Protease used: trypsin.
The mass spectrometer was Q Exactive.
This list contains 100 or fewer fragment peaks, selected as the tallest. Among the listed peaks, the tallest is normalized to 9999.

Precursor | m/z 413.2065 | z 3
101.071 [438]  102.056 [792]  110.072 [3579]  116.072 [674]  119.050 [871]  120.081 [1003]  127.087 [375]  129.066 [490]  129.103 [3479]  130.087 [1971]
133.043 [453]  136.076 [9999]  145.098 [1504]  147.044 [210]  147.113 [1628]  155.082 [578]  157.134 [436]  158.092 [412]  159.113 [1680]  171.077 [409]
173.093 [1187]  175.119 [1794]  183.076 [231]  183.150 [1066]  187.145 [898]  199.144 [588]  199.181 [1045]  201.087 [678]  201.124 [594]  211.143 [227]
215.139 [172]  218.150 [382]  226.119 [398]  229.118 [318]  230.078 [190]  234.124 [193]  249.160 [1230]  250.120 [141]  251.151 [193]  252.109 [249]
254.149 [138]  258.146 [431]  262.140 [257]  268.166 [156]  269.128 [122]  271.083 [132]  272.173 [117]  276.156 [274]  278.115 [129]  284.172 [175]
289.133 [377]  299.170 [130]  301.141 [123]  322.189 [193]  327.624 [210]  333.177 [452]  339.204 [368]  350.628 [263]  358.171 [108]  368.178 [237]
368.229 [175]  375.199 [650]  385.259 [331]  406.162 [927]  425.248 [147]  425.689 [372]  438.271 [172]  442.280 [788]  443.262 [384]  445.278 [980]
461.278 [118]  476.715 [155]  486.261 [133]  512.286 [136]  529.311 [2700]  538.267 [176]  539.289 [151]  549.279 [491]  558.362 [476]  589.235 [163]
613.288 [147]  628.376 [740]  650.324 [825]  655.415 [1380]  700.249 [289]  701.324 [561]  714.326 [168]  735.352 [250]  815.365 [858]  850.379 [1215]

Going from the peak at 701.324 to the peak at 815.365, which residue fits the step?
The residue matching the gap of 114.041 is asparagine (N), residue mass 114.043.

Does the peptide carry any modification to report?
No, none to report.

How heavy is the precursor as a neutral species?
M = (m/z − 1.00728) × 3 = 1236.598 Da.

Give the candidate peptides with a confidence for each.
1) TAIHNYYAER | near certain

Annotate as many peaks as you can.
175.12	y1+
375.20	y3+
538.27	y4+
701.32	y5+
815.37	y6+
476.72	y7++
173.09	b2+
158.09	y1-NH3+
358.17	y3-NH3+
155.08	b2-H2O+
268.17	b3-H2O+
145.10	a2+
322.19	internal AIH
102.06	Imm-E
110.07	Imm-H
136.08	Imm-Y

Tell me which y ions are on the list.
y1, y3, y4, y5, y6 and y7.